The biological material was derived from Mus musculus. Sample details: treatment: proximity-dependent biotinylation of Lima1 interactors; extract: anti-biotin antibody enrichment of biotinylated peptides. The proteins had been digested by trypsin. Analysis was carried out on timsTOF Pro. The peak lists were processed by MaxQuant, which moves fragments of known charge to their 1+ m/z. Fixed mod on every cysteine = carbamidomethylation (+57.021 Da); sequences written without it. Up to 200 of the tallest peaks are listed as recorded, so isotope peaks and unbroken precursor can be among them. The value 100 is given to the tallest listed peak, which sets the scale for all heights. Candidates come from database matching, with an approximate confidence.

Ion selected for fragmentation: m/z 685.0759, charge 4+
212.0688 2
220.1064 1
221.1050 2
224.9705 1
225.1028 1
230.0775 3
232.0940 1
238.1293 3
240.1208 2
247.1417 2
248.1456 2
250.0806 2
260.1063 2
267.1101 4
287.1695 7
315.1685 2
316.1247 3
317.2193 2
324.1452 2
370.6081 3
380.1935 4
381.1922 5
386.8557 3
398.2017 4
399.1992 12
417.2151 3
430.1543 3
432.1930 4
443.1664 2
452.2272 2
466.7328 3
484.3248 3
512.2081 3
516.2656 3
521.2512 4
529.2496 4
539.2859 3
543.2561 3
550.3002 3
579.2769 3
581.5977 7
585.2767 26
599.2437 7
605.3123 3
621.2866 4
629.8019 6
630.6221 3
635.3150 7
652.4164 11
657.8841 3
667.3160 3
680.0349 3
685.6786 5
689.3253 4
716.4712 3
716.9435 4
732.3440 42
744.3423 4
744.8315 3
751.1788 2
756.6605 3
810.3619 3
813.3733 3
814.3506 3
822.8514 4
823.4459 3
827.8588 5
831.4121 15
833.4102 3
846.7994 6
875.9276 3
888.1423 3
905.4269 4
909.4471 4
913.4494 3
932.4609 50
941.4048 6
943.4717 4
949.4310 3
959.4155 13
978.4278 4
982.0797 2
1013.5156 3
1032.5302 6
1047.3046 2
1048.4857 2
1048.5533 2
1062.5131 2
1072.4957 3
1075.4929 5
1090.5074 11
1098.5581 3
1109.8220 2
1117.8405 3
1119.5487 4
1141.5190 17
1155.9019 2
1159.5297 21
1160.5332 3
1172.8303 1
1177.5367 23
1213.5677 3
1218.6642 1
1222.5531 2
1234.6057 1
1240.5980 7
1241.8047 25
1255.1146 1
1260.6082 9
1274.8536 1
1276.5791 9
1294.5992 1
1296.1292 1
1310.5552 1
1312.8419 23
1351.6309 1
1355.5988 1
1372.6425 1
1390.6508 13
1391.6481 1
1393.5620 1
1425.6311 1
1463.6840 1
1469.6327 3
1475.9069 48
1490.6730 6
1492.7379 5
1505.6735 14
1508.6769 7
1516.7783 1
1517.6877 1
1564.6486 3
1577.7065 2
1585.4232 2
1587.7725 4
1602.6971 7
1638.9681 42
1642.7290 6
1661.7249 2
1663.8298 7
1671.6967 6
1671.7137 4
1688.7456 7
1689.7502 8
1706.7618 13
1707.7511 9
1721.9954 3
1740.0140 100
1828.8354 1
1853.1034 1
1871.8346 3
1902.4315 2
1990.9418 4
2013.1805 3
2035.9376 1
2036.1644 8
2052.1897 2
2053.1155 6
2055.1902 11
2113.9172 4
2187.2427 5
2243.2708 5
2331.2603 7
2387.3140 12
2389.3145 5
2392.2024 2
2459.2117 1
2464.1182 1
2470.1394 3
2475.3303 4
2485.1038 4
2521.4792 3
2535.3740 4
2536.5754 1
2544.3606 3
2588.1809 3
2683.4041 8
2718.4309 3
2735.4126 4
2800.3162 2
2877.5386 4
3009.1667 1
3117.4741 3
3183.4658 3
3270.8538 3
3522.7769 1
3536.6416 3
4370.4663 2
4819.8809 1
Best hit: EHIMQHSNLSVNDNSVTVFWHDK
Confidence: 0.99
PTMs: none; Molecular formula: C119H177N35O38S; Precursor mass error: +1.1 ppm; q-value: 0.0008; Protein: F-box only protein 15 (Fbxo15, Q9QZN0); Residues: 133-155; Species: Mus musculus; Neutral mass: 2736.274 Da; Order not shown by the fragments: E1-H2, M4-S7, N8-L9, V11-N12, H21-K23
Peak assignments:
932.4609 → y7
732.3440 → y5
585.2767 → y4
1177.5367 → b10
1159.5297 → b10-18
831.4121 → y6
1505.6735 → b13
1390.6508 → b12
959.4155 → b8-18
1706.7618 → b15
399.1992 → y3
1090.5074 → b9
1707.7511 → b15 13C
1689.7502 → b15-18 13C
1602.6971 → b14-17
1688.7456 → b15-18
629.8019 → b11-18(2+)
381.1922 → y3-18
432.1930 → b7(2+)
380.1935 → b3
744.3423 → b13-18(2+)
267.1101 → b2
621.2866 → b5-18
1013.5156 → y8-18
744.8315 → b13-17(2+)
466.7328 → y7(2+)
810.3619 → b14(2+)
1072.4957 → b9-18
516.2656 → y8(2+)
1160.5332 → b10-18 13C
1062.5131 → a9
452.2272 → internal HSNL
315.1685 → internal SNL
1391.6481 → b12 13C
1372.6425 → b12-18